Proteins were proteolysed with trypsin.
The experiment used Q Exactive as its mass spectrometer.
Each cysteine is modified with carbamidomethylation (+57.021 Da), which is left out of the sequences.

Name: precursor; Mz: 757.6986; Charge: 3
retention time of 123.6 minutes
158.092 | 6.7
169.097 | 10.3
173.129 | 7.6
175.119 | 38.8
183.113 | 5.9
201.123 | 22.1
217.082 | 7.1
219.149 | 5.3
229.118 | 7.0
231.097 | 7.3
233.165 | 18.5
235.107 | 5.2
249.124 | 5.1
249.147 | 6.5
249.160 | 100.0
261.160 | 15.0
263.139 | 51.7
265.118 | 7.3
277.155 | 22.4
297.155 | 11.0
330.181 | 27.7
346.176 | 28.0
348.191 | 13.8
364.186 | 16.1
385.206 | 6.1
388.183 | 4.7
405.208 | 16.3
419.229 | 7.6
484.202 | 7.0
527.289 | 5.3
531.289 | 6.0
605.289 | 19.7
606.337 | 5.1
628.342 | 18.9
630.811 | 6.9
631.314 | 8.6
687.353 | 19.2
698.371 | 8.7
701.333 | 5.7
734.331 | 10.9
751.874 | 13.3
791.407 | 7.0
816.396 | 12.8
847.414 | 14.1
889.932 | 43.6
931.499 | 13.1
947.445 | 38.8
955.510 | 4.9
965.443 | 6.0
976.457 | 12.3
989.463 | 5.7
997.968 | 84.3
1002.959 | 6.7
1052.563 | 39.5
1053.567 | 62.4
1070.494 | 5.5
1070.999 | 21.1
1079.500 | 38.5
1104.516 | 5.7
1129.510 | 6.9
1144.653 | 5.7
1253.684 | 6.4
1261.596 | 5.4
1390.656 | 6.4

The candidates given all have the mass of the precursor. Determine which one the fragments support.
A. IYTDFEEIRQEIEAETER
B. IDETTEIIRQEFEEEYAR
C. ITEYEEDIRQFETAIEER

Result: A, IYTDFEEIRQEIEAETER.

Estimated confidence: 99%
Annotated peaks:
* 158.092 = y1-NH3
* 175.119 = y1
* 217.082 = internal TD
* 231.097 = internal ET
* 249.160 = a2
* 265.118 = internal YT
* 277.155 = b2
* 388.183 = y3-NH3
* 405.208 = y3
* 605.289 = y5
* 630.811 = y10^2
* 631.314 = y10^2 13C
* 687.353 = y11^2
* 734.331 = y6
* 751.874 = y12^2
* 816.396 = y13^2
* 847.414 = y7
* 889.932 = y14^2
* 947.445 = y15^2
* 976.457 = y8
* 989.463 = y16-NH3^2
* 997.968 = y16^2
* 1070.494 = y17-H2O^2
* 1079.500 = y17^2
* 1104.516 = y9